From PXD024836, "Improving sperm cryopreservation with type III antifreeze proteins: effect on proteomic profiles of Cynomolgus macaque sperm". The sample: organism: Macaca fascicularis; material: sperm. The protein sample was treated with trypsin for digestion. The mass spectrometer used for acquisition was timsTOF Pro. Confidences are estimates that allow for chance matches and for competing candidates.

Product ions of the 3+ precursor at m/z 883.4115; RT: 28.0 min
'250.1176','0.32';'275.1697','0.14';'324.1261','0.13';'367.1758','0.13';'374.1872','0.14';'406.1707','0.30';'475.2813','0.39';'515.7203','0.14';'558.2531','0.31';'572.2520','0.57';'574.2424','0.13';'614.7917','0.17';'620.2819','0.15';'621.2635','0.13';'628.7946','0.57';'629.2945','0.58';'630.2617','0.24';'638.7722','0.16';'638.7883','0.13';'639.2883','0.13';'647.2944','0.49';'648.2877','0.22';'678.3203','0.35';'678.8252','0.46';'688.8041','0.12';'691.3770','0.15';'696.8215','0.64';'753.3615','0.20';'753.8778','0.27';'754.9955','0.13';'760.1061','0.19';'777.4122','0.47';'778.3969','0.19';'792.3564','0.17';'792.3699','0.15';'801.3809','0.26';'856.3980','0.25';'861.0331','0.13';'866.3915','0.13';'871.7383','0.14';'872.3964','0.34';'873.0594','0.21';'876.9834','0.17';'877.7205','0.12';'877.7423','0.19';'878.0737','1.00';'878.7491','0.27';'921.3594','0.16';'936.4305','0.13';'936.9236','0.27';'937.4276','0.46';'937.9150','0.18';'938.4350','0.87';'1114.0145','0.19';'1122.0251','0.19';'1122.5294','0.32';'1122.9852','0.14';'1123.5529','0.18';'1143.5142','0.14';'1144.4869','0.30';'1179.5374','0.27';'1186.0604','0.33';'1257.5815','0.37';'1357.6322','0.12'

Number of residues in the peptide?
It has 23 residues.

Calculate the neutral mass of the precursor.
2647.213 Da, the result of (m/z minus 1.00728) times 3.

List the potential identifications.
NYQDSLGHEVIVNNQC(+57.02)STNSLQK
Reliability: very high
Other contenders: n/a

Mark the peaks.
250.1176: a2
275.1697: y2
324.1261: internal-GHE
406.1707: b3
475.2813: y4
572.2520: b10 2+
620.2819: b11-NH3 2+
628.7946: b11 2+
629.2945: b11 2+ 13C
638.7883: y11-NH3 2+
639.2883: y11-NH3 2+ 13C
647.2944: y11 2+
678.3203: b12 2+
678.8252: b12 2+ 13C
696.8215: y12 2+
753.3615: y13 2+
777.4122: y7
792.3699: b14 2+
856.3980: b15 2+
877.7423: parent-NH3 3+
936.4305: b16 2+
937.4276: y8
1122.0251: y20 2+
1122.5294: y20 2+ 13C
1143.5142: b10
1179.5374: y10
1186.0604: y21 2+